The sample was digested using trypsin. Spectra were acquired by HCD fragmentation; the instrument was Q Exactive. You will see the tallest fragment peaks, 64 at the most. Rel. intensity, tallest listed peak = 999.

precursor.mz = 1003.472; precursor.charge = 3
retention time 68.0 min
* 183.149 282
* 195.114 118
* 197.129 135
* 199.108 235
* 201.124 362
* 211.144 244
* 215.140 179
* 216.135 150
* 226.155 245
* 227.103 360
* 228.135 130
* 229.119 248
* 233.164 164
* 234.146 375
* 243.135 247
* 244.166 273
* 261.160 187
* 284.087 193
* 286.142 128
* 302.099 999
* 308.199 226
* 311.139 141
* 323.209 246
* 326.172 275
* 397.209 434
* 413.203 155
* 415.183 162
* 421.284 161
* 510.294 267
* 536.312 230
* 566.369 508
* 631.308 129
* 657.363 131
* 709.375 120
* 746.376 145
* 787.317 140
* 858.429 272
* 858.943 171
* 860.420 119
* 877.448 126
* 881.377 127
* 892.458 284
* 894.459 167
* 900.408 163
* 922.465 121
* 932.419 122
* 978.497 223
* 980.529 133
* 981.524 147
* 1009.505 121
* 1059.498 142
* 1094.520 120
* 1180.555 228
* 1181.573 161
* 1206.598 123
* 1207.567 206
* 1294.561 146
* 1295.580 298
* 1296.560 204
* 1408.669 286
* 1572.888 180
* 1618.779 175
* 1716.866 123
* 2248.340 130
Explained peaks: 234.146 -> y2, 397.209 -> y3, 199.108 -> y3²⁺, 510.294 -> y4, 657.363 -> y5, 978.497 -> y8, 1180.555 -> y10, 1295.580 -> y11, 1408.669 -> y12, 858.429 -> y15²⁺, 302.099 -> b3, 415.183 -> b4, 787.317 -> b7, 216.135 -> y2-H2O, 284.087 -> b3-H2O, 308.199 -> internal-PPI, 421.284 -> internal-PPIL, 536.312 -> internal-PPILD
Candidate: N(+0.98)GELEQDYKNTPPILDSDGTYFLYSK (high)
Modifications: deamidation on N1 | Matched intensity: 37% | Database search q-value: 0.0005 | Observed mass: 3007.394 Da | Order not shown by the fragments: N1-E3, E5-D7, Y8-T11, P12-I14, S17-D18, G19-Y21, S25-K26